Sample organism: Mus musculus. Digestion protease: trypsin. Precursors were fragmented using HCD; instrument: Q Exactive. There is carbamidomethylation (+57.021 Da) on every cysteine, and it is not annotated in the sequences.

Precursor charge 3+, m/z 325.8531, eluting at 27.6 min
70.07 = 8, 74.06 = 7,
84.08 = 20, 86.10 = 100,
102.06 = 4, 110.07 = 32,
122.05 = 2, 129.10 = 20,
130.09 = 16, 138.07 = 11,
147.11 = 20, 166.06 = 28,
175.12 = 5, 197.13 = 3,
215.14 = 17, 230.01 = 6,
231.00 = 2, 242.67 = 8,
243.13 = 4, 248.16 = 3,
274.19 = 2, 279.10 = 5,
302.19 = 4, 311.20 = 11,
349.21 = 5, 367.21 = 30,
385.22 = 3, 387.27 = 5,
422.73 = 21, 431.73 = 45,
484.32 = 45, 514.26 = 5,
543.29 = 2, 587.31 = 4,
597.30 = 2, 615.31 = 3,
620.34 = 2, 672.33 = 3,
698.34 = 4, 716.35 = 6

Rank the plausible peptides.
LEIRDTTK (confidence 0.99)

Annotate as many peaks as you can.
74.06	y1²⁺
84.08	immonium K-NH3
86.10	immonium L/I
102.06	immonium E
129.10	y1-H2O
130.09	y1-NH3
147.11	y1
215.14	a2
243.13	b2
248.16	y2
349.21	y3
367.21	y6²⁺
385.22	internal IRD
422.73	y7-H2O²⁺
431.73	y7²⁺
514.26	internal EIRD
620.34	y5

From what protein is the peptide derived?
Titin (Ttn, A2ASS6), residues 9400 to 9407.

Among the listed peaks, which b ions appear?
b2.

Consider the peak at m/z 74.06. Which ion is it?
The peak at m/z 74.06 is the ion y1²⁺, which here means the last residue (K), charge 2+.

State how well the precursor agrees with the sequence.
The calculated m/z equals 325.8538; accordingly, the error equals -2.2 ppm.